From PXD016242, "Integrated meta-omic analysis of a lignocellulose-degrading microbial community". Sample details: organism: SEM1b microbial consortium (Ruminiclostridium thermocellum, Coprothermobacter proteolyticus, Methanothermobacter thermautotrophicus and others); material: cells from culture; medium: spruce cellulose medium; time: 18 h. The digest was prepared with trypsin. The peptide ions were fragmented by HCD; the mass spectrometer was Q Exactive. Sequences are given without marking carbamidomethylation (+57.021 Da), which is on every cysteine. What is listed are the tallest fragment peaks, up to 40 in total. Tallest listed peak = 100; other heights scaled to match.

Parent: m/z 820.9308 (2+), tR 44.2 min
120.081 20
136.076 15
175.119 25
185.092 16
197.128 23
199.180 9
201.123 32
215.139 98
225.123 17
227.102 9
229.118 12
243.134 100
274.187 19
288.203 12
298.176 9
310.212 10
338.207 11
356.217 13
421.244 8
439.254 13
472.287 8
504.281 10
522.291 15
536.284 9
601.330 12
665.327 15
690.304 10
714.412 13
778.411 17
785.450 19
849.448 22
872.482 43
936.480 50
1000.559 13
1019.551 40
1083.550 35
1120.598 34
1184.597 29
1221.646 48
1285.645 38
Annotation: 175.119 y1; 288.203 y2; 536.284 y4; 665.327 y5; 778.411 y6; 849.448 y7; 936.480 y8; 1083.550 y9; 1184.597 y10; 1285.645 y11; 243.134 b2; 356.217 b3; 472.287 y4-CH4SO; 601.330 y5-CH4SO; 714.412 y6-CH4SO; 785.450 y7-CH4SO; 872.482 y8-CH4SO; 1019.551 y9-CH4SO; 1120.598 y10-CH4SO; 1221.646 y11-CH4SO; 225.123 b2-H2O; 338.207 b3-H2O; 439.254 b4-H2O; 215.139 a2; 120.081 F immonium
Ranking:
1. ELITTFSALEM(+15.99)TLR | almost certain
Modifications: oxidation on M11 | Molecular formula: C72H121N17O24S | Monoisotopic mass: 1639.8491 Da | Backbone bonds with an ion: 11 of 13 | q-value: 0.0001 | Precursor neutral mass: 1639.847 Da | Stretches of unproven order: E1-L2, M11-T12